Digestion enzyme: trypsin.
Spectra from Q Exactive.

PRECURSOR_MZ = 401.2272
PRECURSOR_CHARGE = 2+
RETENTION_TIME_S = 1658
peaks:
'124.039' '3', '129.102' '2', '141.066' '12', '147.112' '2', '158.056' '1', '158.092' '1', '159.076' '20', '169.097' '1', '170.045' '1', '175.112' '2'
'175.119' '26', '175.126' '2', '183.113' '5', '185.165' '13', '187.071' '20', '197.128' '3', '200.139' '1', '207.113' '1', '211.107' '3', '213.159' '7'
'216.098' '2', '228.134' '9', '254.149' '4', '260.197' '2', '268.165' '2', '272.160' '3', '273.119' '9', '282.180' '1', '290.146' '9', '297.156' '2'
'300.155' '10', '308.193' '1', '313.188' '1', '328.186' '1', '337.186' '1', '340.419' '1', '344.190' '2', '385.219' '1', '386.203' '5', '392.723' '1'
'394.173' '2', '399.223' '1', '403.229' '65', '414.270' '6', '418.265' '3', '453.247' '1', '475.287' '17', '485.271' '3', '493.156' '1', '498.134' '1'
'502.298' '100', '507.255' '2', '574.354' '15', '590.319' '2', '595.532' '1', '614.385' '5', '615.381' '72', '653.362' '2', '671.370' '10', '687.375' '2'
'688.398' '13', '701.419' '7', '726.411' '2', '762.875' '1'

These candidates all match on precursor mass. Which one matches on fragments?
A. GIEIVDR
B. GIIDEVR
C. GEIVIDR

Result: C, GEIVIDR. Match counts for b and y ions: 4 for A, 3 for B and 9 for C.

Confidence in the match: 0.99
Assignments:
ion	m/z
y1 +R	175.119
y2 +D	290.146
y3 +I	403.229
y4 +V	502.298
y5 +I	615.381
y5++	308.193
b2 +GE	187.071
b3 +I	300.155
b4 +V	399.223
y1-NH3	158.092
y2-NH3	273.119
y3-H2O	385.219
y3-NH3	386.203
y4-NH3	485.271
y6-H2O	726.411
a2	159.076
a3	272.160
int IV-CO	185.165
int IV	213.159
int VID	328.186